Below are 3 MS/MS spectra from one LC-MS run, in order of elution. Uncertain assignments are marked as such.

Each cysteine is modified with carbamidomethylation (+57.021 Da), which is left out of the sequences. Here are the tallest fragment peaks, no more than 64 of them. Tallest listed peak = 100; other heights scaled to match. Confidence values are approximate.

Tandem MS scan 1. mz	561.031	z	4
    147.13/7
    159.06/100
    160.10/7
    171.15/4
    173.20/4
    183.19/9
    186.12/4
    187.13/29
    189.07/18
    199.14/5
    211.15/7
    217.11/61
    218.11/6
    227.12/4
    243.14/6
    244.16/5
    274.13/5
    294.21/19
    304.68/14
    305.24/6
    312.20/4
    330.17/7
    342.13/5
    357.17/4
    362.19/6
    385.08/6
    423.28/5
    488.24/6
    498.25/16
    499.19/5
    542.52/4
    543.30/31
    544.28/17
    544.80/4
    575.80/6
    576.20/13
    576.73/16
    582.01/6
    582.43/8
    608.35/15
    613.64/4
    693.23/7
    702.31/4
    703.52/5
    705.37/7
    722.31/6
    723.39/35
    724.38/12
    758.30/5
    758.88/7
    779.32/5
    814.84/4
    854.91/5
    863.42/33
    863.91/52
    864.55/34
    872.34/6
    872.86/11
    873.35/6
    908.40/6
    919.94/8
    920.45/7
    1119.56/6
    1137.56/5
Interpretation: SVSELPIMHQ[-17.0265]DWLNGKEFK 40% or SVSELPIMHQDWLN[-17.0265]GKEFK 15%
The site of the modification is ambiguous.
Marked peaks (first sequence): 147.13 is y1; 159.06 is imm. W; 187.13 is b2; 274.13 is b3; 294.21 is y2; 304.68 is y5(2+); 423.28 is y3; 498.25 is b5-H2O or b9(2+); 576.20 is y14(3+); 608.35 is y5; 705.37 is y6-NH3; 722.31 is y6; 758.30 is y12(2+); 814.84 is y13(2+); 863.91 is y14(2+); 919.94 is y15(2+)

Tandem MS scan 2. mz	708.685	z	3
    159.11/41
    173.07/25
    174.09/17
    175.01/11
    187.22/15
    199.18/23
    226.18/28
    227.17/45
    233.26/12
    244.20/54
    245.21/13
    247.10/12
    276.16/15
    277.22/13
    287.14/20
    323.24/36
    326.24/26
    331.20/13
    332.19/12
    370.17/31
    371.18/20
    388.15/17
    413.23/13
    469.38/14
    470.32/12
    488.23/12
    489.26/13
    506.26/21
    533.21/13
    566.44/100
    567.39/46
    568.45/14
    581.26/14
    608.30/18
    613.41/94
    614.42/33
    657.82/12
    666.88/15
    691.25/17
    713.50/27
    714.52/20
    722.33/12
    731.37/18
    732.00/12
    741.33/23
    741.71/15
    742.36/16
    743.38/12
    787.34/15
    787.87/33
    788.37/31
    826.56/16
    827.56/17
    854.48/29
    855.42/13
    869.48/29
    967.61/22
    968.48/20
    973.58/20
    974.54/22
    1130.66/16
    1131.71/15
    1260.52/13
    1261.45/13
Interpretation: DGNTYLEWYLQKPGQSPK 70% or N[+0.9840]GNTYLEWYLQKPGQSPK 20%
Marked peaks (first sequence): 159.11 is imm. W; 173.07 is b2; 226.18 is y2-H2O; 227.17 is y2-NH3; 244.20 is y2; 287.14 is b3; 331.20 is y3; 370.17 is b4-H2O; 388.15 is b4; 533.21 is b5-H2O; 613.41 is y6; 614.42 is y6 13C; 731.37 is y12(2+); 741.33 is y7; 787.87 is y13(2+); 869.48 is y8

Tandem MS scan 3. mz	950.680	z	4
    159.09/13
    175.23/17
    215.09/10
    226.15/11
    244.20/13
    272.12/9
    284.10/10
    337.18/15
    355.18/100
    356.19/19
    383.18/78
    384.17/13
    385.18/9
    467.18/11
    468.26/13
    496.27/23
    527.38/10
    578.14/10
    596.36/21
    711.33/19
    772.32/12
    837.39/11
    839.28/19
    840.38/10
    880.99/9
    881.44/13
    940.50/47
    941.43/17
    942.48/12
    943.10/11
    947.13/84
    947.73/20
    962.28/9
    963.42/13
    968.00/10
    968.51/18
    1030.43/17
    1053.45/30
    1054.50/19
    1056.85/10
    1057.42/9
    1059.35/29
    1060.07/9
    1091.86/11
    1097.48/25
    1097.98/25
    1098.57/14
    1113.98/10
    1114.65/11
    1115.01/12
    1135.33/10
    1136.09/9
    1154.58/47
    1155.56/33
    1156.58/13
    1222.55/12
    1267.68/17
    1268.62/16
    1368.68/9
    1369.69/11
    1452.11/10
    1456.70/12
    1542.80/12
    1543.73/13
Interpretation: not identified

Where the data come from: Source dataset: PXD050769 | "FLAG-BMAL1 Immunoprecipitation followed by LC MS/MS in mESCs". Source species: Mus musculus. The study maps the nuclear interactome of the circadian transcription factor BMAL1 in mouse embryonic stem cells. Anti-FLAG immunoprecipitations from nuclear extracts of FLAG-BMAL1 expressing cells are compared with control immunoprecipitations from parental JM8 cells, in duplicate. The sample: strain: JM8 embryonic stem cells; material: nuclear extract; treatment: anti-FLAG immunoprecipitation; extract: anti-FLAG pull-down, on-bead tryptic digest. The proteins were cleaved with trypsin. Data were collected with HCD fragmentation on LTQ Orbitrap. The fragment scans are low resolution (about ±0.5 m/z).